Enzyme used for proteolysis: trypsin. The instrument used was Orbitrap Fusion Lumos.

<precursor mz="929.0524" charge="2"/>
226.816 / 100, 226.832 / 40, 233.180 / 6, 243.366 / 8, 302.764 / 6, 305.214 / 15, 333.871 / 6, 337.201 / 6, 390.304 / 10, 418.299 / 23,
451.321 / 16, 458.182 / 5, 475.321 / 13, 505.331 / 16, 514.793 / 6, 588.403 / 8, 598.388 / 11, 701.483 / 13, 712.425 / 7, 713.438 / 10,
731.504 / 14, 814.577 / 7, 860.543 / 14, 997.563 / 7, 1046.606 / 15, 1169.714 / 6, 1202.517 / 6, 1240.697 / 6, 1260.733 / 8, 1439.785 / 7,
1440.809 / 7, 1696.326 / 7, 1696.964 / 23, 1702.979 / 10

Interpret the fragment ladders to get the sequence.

Since the precursor at m/z 929.0524 has charge 2+, its neutral mass is 1856.090 Da.

y ladder (C-terminus first), start = water + proton (19.018):
y1 451.321: +432.303 = K(+304.21)
y2 598.388: +147.067 = F
y3 712.425: +114.037 = N
y ion 997.563: +285.138 = possibly E + R, or V + W
Interval from the last y ion to the full peptide (MH+): 859.53 = residues left unassigned

The b-ion series, read from the N-terminus, with a start of 1.007 (one proton):
b1 418.299: +417.292 = L/I with the terminal +304.21
b2 505.331: +87.032 = S
b4 731.504: +226.173 = maybe L/I + L/I
b5 860.543: +129.039 = E
b ion 1046.606: +186.063 = possibly W, or A + D, or E + G

Across the two ladders, b 1046.606 to the complement of y 712.425: 99.07 = V

That gives [TMTpro]-LS(226.173 Da)E(186.063 Da)VNFK[TMTpro]; these steps do not settle the rest. I and L are not distinguished.

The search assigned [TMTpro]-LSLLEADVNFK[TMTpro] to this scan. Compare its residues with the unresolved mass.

- LL: calculated 226.168, observed 226.173
- AD: calculated 186.064, observed 186.063
Peptide mass: 1856.090 Da (calculated).

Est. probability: 99%
Labelled peaks: 305.214 is cleaved tag | 390.304 is a1 | 418.299 is b1 | 451.321 is y1 | 505.331 is b2 | 598.388 is y2 | 712.425 is y3 | 731.504 is b4 | 860.543 is b5 | 997.563 is y6 | 1046.606 is b7